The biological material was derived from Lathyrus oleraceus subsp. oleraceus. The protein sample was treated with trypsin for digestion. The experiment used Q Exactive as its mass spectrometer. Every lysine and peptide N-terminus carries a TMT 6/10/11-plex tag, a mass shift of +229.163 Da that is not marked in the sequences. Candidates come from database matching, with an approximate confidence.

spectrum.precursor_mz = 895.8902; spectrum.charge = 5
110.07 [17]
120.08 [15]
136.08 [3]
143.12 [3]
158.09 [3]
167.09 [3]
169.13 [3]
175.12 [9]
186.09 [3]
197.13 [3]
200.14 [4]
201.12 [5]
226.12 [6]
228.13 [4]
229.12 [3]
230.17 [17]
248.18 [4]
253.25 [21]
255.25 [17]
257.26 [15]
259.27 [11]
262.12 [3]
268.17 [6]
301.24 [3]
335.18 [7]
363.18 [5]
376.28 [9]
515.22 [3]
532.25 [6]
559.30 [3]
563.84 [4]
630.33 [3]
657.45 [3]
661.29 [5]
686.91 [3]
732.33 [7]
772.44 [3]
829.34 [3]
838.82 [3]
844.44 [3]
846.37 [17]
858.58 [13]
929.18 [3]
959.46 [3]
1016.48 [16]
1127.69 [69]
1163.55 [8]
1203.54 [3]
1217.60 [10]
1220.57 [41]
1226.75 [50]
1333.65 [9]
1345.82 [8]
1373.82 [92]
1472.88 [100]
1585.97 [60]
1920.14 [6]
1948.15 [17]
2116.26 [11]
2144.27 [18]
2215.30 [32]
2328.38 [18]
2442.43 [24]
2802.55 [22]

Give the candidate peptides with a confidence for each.
* AKLSPGDVFVIPAGHPVAINASSDLNLIGFGINAENNER: 0.99

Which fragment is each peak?
imm H 110.07, imm F 120.08, y1-NH3 158.09, int. PV-CO 169.13, y1 175.12, int. NA 186.09, int. PV 197.13, int. IN-CO 200.14, int. LS 201.12, int. PAG 226.12, int. IN 228.13, int. DL 229.12, whole tag 230.17, int. GFG 262.12, int. PVA 268.17, int. PAGH 363.18, y4-NH3 515.22, y4 532.25, int. PAGHPV 559.30, y5 661.29, y6 732.33, y7-NH3 829.34, y7 846.37, b4 858.58, y8 959.46, y9 1016.48, b7 1127.69, y10 1163.55, y11-NH3 1203.54, y11 1220.57, b8 1226.75, y12 1333.65, a9 1345.82, b9 1373.82, b10 1472.88, b11 1585.97, a15 1920.14, b15 1948.15, a17 2116.26, b17 2144.27, b18 2215.30, b19 2328.38, b20 2442.43, b24 2802.55